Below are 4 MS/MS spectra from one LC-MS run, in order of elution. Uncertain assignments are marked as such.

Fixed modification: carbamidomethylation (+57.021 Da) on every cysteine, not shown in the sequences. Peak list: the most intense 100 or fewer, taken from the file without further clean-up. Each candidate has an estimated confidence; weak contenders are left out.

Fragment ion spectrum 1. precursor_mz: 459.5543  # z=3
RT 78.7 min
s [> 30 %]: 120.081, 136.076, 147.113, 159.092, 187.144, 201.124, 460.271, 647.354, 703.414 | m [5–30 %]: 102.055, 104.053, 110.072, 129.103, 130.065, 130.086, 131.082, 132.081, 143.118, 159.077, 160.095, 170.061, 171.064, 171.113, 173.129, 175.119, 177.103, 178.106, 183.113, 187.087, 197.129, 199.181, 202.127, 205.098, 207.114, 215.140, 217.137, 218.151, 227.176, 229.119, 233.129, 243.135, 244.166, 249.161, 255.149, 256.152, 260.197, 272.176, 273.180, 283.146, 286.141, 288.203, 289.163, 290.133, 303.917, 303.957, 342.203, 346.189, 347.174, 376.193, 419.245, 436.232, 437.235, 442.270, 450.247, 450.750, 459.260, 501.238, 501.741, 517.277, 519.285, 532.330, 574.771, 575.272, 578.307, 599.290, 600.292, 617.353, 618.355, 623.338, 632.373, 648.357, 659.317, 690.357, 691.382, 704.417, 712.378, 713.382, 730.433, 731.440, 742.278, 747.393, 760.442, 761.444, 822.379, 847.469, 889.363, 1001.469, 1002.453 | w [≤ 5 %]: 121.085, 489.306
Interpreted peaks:
147.113	y1+
260.197	y2+
623.338	y5+
1001.469	y9+
501.238	y9++
574.771	y10++
229.119	b2+
129.103	y1-H2O+
130.086	y1-NH3+
519.285	y4-NH3+
201.124	a2+
102.055	Imm-E
110.072	Imm-H
120.081	Imm-F
121.085	Imm-F isotope
202.127	a2+ isotope
501.741	y9++ isotope
575.272	y10++ isotope
Possible identities:
#1 DLFSD[Dehydrated]GHSEFLK (outside chance)
#2 DLFS[Dehydrated]DGHSEFLK (outside chance)
The site of the modification is ambiguous.

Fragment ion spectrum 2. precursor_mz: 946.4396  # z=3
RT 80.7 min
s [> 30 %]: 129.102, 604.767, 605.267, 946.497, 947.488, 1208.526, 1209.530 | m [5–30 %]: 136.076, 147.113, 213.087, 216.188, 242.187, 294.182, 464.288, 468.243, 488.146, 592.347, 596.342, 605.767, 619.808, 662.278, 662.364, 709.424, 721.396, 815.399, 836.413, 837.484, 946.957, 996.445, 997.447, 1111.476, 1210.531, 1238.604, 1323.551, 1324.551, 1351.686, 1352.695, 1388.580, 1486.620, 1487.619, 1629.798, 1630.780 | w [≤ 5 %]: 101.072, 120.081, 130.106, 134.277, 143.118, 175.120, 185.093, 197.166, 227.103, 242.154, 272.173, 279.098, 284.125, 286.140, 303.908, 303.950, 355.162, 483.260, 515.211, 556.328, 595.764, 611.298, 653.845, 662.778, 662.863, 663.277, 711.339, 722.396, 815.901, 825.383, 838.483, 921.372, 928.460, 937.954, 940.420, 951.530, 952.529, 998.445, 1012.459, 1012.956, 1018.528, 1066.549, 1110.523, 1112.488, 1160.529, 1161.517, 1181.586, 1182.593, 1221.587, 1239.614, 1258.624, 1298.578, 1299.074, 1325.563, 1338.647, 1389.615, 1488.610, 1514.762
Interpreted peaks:
147.113	y1+
294.182	y2+
464.288	y4+
592.347	y5+
721.396	y6+
836.413	y7+
996.445	y8+
1111.476	y9+
1208.526	y10+
604.767	y10++
1323.551	y11+
662.278	y11++
1486.620	y12+
1298.578	y23++
242.187	b2+
596.342	b6+
709.424	b7+
837.484	b8+
951.530	b9+
1066.549	b10+
1181.586	b11+
1238.604	b12+
619.808	b12++
1351.686	b13+
1514.762	b14+
1629.798	b15+
815.399	b15++
129.102	y1-H2O+
595.764	y10-H2O++
1221.587	b12-NH3+
611.298	b12-NH3++
940.420	precursor-H2O+++
185.093	int(DP-CO)
213.087	int(DP)
227.103	int(PE)
279.098	int(YD)
284.125	int(PEG)
286.140	int(DGL)
355.162	int(PEGA)
468.243	int(PEGAI)
488.146	int(DPDC)
101.072	Imm-Q
120.081	Imm-F
136.076	Imm-Y
130.106	y1-H2O+ isotope
605.267	y10++ isotope
605.767	y10++ 2nd isotope
662.778	y11++ isotope
663.277	y11++ 2nd isotope
722.396	y6+ isotope
815.901	b15++ isotope
838.483	b8+ isotope
952.529	b9+ isotope
997.447	y8+ isotope
998.445	y8+ 2nd isotope
1112.488	y9+ isotope
1182.593	b11+ isotope
1209.530	y10+ isotope
1210.531	y10+ 2nd isotope
1239.614	b12+ isotope
1299.074	y23++ isotope
1324.551	y11+ isotope
1325.563	y11+ 2nd isotope
1352.695	b13+ isotope
1487.619	y12+ isotope
1488.610	y12+ 2nd isotope
Possible identities:
#1 IKPEGAIQNN[Deamidated]DGLYDPDCDEQGLFK (probable)
PTMs: deamidation on N10; Cleavages seen: 19 of 24; Species: Mus musculus

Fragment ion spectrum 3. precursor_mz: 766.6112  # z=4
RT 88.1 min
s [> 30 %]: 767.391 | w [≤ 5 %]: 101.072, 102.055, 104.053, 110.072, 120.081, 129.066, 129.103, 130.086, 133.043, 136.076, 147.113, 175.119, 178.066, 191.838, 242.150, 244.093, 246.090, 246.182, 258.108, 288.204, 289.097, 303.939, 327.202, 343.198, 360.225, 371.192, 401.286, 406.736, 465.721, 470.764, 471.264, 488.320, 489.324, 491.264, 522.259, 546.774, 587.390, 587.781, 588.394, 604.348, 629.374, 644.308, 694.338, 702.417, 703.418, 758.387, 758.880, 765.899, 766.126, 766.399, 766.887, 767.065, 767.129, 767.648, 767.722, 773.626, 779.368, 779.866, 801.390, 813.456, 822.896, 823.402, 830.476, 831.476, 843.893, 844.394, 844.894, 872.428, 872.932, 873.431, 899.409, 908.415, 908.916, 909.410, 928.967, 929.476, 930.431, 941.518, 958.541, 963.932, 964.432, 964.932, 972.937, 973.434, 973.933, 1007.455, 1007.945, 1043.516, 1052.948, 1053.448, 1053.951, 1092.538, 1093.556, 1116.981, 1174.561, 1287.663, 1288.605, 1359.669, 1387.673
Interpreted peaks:
175.119	y1+
288.204	y2+
401.286	y3+
488.320	y4+
587.390	y5+
702.417	y6+
830.476	y7+
958.541	y8+
244.093	b2+
779.368	b12++
843.893	b13++
908.415	b14++
972.937	b15++
1052.948	b16++
1116.981	b17++
343.198	y6-NH3++
813.456	y7-NH3+
406.736	y7-H2O++
470.764	y8-H2O++
899.409	b14-H2O++
963.932	b15-H2O++
102.055	a1+
101.072	Imm-Q
110.072	Imm-H
133.043	Imm-C(cam)
136.076	Imm-Y
471.264	y8-H2O++ isotope
489.324	y4+ isotope
588.394	y5+ isotope
703.418	y6+ isotope
779.866	b12++ isotope
831.476	y7+ isotope
844.394	b13++ isotope
844.894	b13++ 2nd isotope
908.916	b14++ isotope
964.432	b15-H2O++ isotope
964.932	b15-H2O++ 2nd isotope
973.434	b15++ isotope
973.933	b15++ 2nd isotope
1053.448	b16++ isotope
1053.951	b16++ 2nd isotope
Possible identities:
#1 ENVKEYLQTHWEEEECQQDVSLLR isolated at M+1 (secure)
PTMs: only the fixed ones; Cleavages seen: 13 of 23; Species: Mus musculus

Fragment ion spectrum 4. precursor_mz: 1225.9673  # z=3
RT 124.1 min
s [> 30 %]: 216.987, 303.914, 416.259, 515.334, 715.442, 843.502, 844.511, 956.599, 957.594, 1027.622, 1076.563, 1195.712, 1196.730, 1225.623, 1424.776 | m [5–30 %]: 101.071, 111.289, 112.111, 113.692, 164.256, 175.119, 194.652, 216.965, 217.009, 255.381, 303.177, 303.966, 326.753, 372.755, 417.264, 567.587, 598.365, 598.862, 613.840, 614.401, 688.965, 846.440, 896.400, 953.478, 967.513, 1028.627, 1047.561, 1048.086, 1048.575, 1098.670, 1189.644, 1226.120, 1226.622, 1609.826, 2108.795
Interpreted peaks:
175.119	y1+
303.177	y2+
416.259	y3+
515.334	y4+
614.401	y5+
715.442	y6+
843.502	y7+
956.599	y8+
1027.622	y9+
1098.670	y10+
1195.712	y11+
598.365	y11++
1424.776	y13+
1076.563	b9+
1189.644	b10+
846.440	b15++
101.071	Imm-Q
417.264	y3+ isotope
598.862	y11++ isotope
844.511	y7+ isotope
957.594	y8+ isotope
1028.627	y9+ isotope
Possible identities:
#1 EKYTLEQALLSASQEIEMNADNPAAIQTVVLQR isolated at M+2 (probable)
PTMs: none; Cleavages seen: 15 of 32; Species: Mus musculus

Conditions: The sample was obtained from Mus musculus. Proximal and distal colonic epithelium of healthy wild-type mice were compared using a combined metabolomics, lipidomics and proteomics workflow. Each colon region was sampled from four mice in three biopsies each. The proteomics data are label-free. Conditions of this sample: genotype: wild type; health: healthy. The protease here was trypsin. Spectra from Q Exactive HF-X, fragmentation method HCD.